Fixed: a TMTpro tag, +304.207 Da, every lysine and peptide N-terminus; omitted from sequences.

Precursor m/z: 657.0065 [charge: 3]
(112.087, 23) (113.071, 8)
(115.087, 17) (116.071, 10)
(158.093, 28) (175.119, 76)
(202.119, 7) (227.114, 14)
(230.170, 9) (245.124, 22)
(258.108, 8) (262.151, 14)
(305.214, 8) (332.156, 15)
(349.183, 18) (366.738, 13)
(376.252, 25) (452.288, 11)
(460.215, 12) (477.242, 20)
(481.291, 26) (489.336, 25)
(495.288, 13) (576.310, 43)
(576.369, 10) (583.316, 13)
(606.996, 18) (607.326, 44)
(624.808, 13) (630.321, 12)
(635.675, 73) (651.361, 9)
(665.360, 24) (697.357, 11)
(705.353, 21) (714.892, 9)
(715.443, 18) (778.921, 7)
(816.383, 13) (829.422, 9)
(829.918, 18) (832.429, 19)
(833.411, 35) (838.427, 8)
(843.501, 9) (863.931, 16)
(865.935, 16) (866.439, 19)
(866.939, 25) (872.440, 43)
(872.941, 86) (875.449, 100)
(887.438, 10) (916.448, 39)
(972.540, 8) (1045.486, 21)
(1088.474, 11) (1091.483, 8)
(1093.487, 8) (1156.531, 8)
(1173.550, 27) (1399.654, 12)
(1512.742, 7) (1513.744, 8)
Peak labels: 175.119 -> y1 +R, 262.151 -> y2 +S, 349.183 -> y3 +S, 477.242 -> y4 +Q, 576.310 -> y5 +V, 705.353 -> y6 +E, 833.411 -> y7 +Q, 376.252 -> b1 +A, 489.336 -> b2 +L, 576.369 -> b3 +S, 366.738 -> b4++ +R, 495.288 -> b6++ +QE, 697.357 -> b9++ +M(ox)QE, 158.093 -> y1-NH3, 245.124 -> y2-NH3, 332.156 -> y3-NH3, 460.215 -> y4-NH3, 816.383 -> y7-NH3, 916.448 -> y8-CH4SO, 1045.486 -> y9-CH4SO, 1091.483 -> y9-H2O, 1173.550 -> y10-CH4SO, 715.443 -> b4-NH3, 843.501 -> b5-NH3, 972.540 -> b6-NH3, 635.675 -> precursor-CH4SO+++, 112.087 -> immonium R-NH3, 305.214 -> tag ion
Shortlist: {"ALSRQEM(ox)QEVQSSR": "secure, 99%"}
Molecular formula: C73[13C]7H138N24[15N]2O29S; Theoretical neutral mass: 1968.0019 Da; Bonds covered: 12 of 13; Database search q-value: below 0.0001; Protein match: Heterogeneous nuclear ribonucleoproteins A2/B1 (HNRNPA2B1, P22626); Location: 187-200; Organism: Homo sapiens; Precursor neutral mass: 1967.998 Da

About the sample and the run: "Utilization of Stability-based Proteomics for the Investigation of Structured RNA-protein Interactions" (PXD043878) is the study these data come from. The sample analysed here came from Homo sapiens. Sample details: strain: LNCaP; material: nuclear lysate. Proteins were proteolysed with trypsin. The mass spectrometer used was Orbitrap Exploris 480, with HCD as the fragmentation method.